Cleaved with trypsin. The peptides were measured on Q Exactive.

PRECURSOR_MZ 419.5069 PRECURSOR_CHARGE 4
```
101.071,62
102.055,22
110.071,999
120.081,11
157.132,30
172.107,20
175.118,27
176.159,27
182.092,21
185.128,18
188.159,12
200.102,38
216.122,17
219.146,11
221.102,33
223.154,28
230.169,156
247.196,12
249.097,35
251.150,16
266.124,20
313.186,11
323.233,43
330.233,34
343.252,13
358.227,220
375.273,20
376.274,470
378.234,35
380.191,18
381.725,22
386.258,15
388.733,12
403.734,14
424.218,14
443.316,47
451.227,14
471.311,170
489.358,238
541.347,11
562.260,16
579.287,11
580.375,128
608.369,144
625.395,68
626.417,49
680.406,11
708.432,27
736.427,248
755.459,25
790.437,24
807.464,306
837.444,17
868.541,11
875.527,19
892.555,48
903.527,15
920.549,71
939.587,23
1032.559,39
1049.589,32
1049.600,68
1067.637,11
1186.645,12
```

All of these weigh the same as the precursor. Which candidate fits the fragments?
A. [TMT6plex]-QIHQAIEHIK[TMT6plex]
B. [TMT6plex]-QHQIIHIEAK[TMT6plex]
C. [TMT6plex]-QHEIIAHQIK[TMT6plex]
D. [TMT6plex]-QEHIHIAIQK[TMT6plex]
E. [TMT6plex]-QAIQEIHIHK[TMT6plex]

Which one? A, [TMT6plex]-QIHQAIEHIK[TMT6plex]. How many b and y ions match? 16 for A, 4 for B, 4 for C, 2 for D and 4 for E.

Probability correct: 99%
Peak annotations: 110.071 immonium H, 376.274 y1, 807.464 b5, 736.427 b4, 489.358 y2, 358.227 b1, 471.311 b2, 230.169 tag ion, 608.369 b3, 580.375 a3, 920.549 b6, 101.071 immonium Q, 626.417 y3, 892.555 a6, 443.316 a2, 1032.559 b7-17, 200.102 QA internal, 378.234 y4^2, 330.233 a1, 1049.589 b7, 157.132 AI-28 internal, 223.154 IH-28 internal, 708.432 a4, 755.459 y4, 790.437 b5-17, 939.587 y6, 102.055 immonium E, 172.107 QA-28 internal, 266.124 HQ internal, 380.191 IEH internal, 185.128 AI internal, 251.150 IH internal, 903.527 b6-17, 451.227 AIEH internal, 1186.645 b8, 868.541 y5, 313.186 QAI internal, 1067.637 y7